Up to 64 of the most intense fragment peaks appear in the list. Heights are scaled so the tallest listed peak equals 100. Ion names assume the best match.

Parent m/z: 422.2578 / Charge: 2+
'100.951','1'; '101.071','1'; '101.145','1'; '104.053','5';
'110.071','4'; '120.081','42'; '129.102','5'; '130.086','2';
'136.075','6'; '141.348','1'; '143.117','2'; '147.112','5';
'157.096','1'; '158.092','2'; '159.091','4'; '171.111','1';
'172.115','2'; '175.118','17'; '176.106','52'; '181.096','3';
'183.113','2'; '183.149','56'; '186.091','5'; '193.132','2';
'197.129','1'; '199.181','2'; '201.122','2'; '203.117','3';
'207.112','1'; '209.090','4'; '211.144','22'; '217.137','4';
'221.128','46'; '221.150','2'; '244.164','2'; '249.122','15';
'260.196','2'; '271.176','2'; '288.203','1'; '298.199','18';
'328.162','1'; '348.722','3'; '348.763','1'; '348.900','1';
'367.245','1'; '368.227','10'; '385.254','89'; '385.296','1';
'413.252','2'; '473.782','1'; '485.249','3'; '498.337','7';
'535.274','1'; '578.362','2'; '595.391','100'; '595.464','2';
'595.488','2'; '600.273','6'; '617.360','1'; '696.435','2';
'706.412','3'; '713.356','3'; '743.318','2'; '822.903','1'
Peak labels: 175.118 = y1, 288.203 = y2, 385.254 = y3, 498.337 = y4, 595.391 = y5, 298.199 = y5++, 696.435 = y6, 348.722 = y6++, 249.122 = b2, 158.092 = y1-NH3, 271.176 = y2-NH3, 367.245 = y3-H2O, 368.227 = y3-NH3, 578.362 = y5-NH3, 328.162 = b3-H2O, 221.128 = a2, 413.252 = p-H2O++, 183.149 = int. PI-CO, 211.144 = int. PI, 120.081 = immonium F
Putative IDs: {"FTPIPLR": "firm"}
Mods: none; Error: -0.4 ppm; Intensity explained: 74%; Backbone bonds with an ion: 6 of 6; Neutral mass: 842.501 Da; Order not shown by the fragments: none

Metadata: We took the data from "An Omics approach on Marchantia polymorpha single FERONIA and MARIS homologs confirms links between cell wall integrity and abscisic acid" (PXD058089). The sample was prepared from Marchantia polymorpha. Sample details: run type: fraction series; material: thallus with rhizoids; pooled conditions: Tak-1, Tak-2, Mpfer-1, Mpmri-1; extract: strong cation exchange fractionation; fraction: SCX fraction 8. Digested with trypsin. These are HCD spectra acquired on Q Exactive Plus.